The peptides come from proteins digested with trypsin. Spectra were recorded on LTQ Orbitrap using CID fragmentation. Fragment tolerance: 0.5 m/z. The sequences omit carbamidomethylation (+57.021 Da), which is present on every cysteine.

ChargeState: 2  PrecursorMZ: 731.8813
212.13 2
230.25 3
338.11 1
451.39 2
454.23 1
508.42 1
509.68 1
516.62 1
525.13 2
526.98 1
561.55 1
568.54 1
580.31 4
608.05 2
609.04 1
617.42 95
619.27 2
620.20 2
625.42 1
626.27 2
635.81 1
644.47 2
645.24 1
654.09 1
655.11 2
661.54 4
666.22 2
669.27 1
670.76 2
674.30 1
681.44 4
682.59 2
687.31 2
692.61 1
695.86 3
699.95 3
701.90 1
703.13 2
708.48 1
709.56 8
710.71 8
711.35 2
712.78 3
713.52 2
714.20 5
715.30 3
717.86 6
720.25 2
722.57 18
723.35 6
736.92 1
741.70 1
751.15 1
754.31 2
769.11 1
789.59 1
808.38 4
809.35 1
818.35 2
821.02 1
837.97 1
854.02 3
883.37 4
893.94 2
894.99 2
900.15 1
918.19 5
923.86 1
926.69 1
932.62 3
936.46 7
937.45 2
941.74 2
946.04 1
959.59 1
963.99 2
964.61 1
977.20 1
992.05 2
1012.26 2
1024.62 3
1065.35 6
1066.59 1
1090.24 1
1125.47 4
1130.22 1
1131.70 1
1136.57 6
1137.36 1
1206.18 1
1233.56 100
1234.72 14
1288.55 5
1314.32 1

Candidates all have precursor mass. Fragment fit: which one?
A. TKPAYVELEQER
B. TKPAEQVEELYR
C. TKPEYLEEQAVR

B

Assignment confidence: firm
Explained peaks:
- b2-H2O, 212.13
- b2, 230.25
- y3, 451.39
- y4, 580.31
- y10 2+, 617.42
- y11 2+, 681.44
- y5, 709.56
- prec-H2O 2+, 722.57
- y6, 808.38
- y6 isotope, 809.35
- b8, 883.37
- y7, 936.46
- y7 isotope, 937.45
- y8, 1065.35
- b10, 1125.47
- y9, 1136.57
- y10, 1233.56
- y10 isotope, 1234.72
- b11, 1288.55